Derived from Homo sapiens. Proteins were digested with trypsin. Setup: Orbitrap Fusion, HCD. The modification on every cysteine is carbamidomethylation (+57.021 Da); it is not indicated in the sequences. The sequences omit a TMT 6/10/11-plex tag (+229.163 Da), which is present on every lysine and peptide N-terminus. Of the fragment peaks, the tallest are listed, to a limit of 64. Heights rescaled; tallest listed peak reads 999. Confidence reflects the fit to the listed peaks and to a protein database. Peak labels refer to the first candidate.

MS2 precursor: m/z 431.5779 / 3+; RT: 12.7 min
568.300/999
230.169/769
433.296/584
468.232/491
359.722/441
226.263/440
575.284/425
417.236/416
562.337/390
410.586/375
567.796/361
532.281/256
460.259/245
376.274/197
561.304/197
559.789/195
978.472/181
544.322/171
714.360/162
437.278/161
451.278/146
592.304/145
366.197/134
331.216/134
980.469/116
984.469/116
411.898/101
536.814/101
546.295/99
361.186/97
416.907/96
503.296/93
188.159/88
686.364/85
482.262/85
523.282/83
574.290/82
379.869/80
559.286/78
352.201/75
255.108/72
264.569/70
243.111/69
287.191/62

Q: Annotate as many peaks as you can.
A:
- y1+, 376.27
- y2+, 433.30
- y3+, 562.34
- y4++, 359.72
- y5++, 417.24
- b1+, 331.22
- b2+, 460.26
- b3+, 575.28
- b4++, 366.20
- y3-H2O+, 544.32
- b4-NH3+, 714.36
- intact tag, 230.17

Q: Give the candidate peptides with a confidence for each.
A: TEDREGK
Confidence in the match: very high, 99%

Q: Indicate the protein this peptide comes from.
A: Pseudouridylate synthase 7 homolog (PUS7, Q96PZ0), residues 222 to 228.

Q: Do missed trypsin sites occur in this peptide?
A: The chain stayed uncut after R4, which makes 1.